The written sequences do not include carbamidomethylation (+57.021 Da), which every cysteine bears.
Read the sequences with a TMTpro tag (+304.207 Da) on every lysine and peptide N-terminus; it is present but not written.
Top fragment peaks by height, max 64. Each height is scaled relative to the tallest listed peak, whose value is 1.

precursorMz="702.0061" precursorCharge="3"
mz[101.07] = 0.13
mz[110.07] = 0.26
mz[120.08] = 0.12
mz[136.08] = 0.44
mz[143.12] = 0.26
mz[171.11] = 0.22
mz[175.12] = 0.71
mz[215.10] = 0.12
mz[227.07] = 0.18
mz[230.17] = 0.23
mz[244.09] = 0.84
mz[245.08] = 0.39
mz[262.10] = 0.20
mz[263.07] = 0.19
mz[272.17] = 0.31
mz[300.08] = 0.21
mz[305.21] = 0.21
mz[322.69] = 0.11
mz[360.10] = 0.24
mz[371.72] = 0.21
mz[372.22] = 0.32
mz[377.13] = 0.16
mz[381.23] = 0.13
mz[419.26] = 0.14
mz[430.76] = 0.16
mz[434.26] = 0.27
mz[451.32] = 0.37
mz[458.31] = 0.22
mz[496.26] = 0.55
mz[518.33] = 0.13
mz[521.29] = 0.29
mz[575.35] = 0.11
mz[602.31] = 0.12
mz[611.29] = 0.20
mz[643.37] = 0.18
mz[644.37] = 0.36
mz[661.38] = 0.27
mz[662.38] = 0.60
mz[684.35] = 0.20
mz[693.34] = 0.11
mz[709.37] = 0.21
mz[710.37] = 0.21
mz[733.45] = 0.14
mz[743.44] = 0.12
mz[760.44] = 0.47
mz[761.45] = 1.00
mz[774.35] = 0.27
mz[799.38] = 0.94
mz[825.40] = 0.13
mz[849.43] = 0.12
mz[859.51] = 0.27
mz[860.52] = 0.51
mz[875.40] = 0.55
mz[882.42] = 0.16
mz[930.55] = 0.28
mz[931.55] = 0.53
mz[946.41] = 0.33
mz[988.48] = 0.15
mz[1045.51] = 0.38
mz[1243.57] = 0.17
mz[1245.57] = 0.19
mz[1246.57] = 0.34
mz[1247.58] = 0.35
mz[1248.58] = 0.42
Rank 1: ESYDM[Oxidation]LGITYDSHPR, 99%
PTMs: oxidation on M5
Molecular formula: C85[13C]7H139N21[15N]2O31S
Share of listed intensity explained: 33%
Cleavages seen: 13 of 14
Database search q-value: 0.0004
Protein match: NAD(P)H-quinone oxidoreductase subunit J, chloroplastic (ndhJ, P56754)
What each peak is: 799.38 -> b(4) | 175.12 -> y(1) | 496.26 -> y(4) | 875.40 -> y(7) | 136.08 -> imm Y | 1045.51 -> y(9) | 946.41 -> b(5) | 272.17 -> y(2) | 521.29 -> b(2) | 434.26 -> b(1) | 774.35 -> y(6) | 110.07 -> imm H | 305.21 -> intact tag | 684.35 -> b(3) | 611.29 -> y(5) | 882.42 -> b(5)-CH4SO | 988.48 -> y(8)

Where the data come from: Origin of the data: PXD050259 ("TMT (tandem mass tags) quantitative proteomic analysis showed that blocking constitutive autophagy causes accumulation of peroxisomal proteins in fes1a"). The biological material was derived from Arabidopsis thaliana. Recorded for this sample: material: seedlings; medium: MS solid medium. Protease used: trypsin. Setup: Q Exactive HF, HCD.